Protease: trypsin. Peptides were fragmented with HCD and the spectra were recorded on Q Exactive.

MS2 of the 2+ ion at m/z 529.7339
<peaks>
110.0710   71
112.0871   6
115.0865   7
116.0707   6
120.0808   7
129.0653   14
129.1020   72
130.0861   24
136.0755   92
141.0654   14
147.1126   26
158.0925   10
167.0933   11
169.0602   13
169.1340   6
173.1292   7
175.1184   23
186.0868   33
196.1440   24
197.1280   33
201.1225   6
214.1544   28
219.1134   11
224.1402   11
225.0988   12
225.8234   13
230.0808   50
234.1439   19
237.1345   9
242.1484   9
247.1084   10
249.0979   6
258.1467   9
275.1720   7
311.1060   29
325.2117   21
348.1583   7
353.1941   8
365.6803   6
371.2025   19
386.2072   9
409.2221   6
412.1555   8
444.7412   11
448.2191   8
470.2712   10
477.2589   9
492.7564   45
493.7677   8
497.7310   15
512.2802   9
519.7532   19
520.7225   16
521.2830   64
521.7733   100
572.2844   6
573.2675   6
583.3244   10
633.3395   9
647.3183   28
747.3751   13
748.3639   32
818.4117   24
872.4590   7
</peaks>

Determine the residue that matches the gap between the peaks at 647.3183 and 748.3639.
Peak-to-peak difference 101.0456; matches threonine (T), residue mass 101.0477.

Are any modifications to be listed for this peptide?
Yes. To report: oxidation on M2 and oxidation on M5.

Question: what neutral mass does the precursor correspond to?
Neutral mass: 1057.453 Da; formula: (m/z − 1.00728) × 2.

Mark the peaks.
y1 +K (147.1126) | y2 +Q (275.1720) | y5 +PM(+15.99)Q (647.3183) | y6 +T (748.3639) | b2 +YM(+15.99) (311.1060) | b3 +T (412.1555) | y1-H2O (129.1020) | y1-NH3 (130.0861) | y2-NH3 (258.1467) | y3-NH3 (386.2072) | y5-CH4SO (583.3244) | y6-H2O++ (365.6803) | b2-CH4SO (247.1084) | b3-CH4SO (348.1583) | immonium Y (136.0755)

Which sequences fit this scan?
YM(+15.99)TPM(+15.99)QQK
Probability correct: 98%
Also possible: none found

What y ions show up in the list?
y1, y2, y5 and y6.

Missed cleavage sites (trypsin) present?
No missed cleavages.